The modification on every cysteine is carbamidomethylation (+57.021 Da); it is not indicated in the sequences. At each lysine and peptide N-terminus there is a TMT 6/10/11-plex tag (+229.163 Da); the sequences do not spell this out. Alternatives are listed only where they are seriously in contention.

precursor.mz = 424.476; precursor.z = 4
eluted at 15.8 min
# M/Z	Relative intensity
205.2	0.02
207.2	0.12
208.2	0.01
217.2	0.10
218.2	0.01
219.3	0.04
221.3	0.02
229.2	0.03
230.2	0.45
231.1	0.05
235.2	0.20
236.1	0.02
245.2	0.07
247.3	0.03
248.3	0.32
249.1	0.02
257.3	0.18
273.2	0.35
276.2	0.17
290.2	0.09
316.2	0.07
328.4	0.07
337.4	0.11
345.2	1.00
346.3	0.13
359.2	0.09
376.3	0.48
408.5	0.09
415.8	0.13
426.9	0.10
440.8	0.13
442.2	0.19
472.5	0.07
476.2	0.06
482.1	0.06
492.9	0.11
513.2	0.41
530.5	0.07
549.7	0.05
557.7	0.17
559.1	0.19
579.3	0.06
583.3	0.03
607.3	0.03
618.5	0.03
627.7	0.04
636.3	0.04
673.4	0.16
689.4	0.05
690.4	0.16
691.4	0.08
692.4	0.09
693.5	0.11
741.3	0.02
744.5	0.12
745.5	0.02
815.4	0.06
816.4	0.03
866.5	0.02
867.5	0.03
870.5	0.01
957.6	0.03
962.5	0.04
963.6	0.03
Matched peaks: 257.3 = y2^2, 290.2 = b3^2, 337.4 = y3^2, 345.2 = b1, 376.3 = y1, 408.5 = y5^2, 440.8 = b6^2 or b10^3, 442.2 = b2, 476.2 = b7^2, 513.2 = y2, 559.1 = y8^2, 579.3 = b3, 636.3 = b4, 673.4 = y3, 744.5 = y4, 745.5 = y4+i, 815.4 = y5, 816.4 = y5+i, 962.5 = y6
Proposed peptide: DPHGPFAACHK
ID confidence: 0.99
Lower-ranked matches: none
Modifications: only the fixed ones | Molecular formula: C70[13C]8H117N19[15N]2O19S | Intensity explained: 47% | Backbone bonds with an ion: 10 of 10 | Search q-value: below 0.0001 | From protein: Mucin-2 (Fcgbp, E9Q9C6) | Protein positions: 2233-2243 | Protein's organism: Mus musculus | Precursor neutral mass: 1693.875 Da

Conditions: The biological material was derived from Mus musculus. The sample was digested using trypsin. Tandem mass spectra were obtained on Orbitrap Eclipse. Fragment m/z values are accurate only to about 0.5.